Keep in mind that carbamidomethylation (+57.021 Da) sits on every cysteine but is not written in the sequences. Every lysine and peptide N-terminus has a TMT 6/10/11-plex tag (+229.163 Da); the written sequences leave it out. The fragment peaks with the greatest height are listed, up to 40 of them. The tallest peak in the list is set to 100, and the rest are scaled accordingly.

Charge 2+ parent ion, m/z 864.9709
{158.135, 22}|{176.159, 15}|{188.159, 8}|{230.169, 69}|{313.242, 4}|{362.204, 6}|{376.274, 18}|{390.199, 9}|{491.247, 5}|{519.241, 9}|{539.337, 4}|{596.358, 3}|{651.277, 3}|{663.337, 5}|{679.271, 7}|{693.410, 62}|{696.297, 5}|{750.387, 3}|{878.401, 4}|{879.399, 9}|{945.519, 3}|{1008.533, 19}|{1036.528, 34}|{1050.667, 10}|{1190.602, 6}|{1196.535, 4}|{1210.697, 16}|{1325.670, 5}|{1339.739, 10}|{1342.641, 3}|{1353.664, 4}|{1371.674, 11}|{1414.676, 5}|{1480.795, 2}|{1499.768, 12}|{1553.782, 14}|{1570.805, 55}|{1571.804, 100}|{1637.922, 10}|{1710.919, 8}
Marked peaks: y1 +K = 376.274; y2 +Y = 539.337; y3 +G = 596.358; y4 +P = 693.410; y5 +K = 1050.667; y6 +C = 1210.697; y7 +E = 1339.739; b1 +C = 390.199; b2 +E = 519.241; b3 +C = 679.271; b4 +K = 1036.528; b6 +PG = 1190.602; b7 +Y = 1353.664; a1 = 362.204; a2 = 491.247; a3 = 651.277; a4 = 1008.533; a7 = 1325.670; intact tag = 230.169
Potential peptides:
1. CECKPGYK 0.99
Elemental formula: C67[13C]12H128N15[15N]3O20S2
Precursor error: -2.0 ppm
Bonds covered: 7 of 7
From protein: EGF-like domain-containing protein (NEMVEDRAFT_v1g80370, A7RGE4)
Position in protein: 28-35
Protein's organism: Nematostella vectensis
Precursor neutral mass: 1727.927 Da

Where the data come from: In terms of species, the sample is from Nematostella vectensis. Experimental condition: material: decellularized mesoglea (extracellular matrix). The proteins had been digested by trypsin. The measurements were made on Q Exactive.